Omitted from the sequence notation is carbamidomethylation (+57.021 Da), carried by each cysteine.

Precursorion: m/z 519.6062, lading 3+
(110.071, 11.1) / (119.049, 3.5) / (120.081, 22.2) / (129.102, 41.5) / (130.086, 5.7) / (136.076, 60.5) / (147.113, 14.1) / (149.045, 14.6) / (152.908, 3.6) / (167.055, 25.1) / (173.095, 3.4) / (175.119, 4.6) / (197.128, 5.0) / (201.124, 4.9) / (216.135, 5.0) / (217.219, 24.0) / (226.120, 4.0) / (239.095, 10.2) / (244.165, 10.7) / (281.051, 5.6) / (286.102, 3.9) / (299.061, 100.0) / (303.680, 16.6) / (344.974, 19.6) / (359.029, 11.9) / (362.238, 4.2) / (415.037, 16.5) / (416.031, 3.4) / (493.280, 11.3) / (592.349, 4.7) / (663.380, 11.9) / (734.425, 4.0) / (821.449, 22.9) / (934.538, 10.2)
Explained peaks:
- 129.102: y1-H2O
- 130.086: y1-NH3
- 136.076: imm. Y
- 147.113: y1
- 362.238: y3
- 493.280: y4
- 592.349: y5
- 663.380: y6
- 734.425: y7
- 821.449: y8
- 934.538: y9
Possible identities:
1) YGDSTVLSAAVMSKK, almost certain, 99%
PTMs: none
Molecular formula: C67H113N17O23S
Monoisotopic mass: 1555.7916 Da
Precursor mass error: +3.3 ppm
Share of listed intensity explained: 37%
Bonds covered: 8 of 14
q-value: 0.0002
Taxon: Streptococcus mutans
Precursor neutral mass: 1555.797 Da
Stretches of unproven order: Y1-V6, S13-K14

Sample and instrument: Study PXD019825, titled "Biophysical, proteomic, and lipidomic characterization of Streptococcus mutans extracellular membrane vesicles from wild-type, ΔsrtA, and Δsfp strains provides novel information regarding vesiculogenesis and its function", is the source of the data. Organism of origin: Streptococcus mutans serotype C. Sample conditions: material: cytoplasmic membrane; medium: Terleckyj defined medium; genotype: wild type. Protein cleavage by trypsin. Recorded on Q Exactive HF.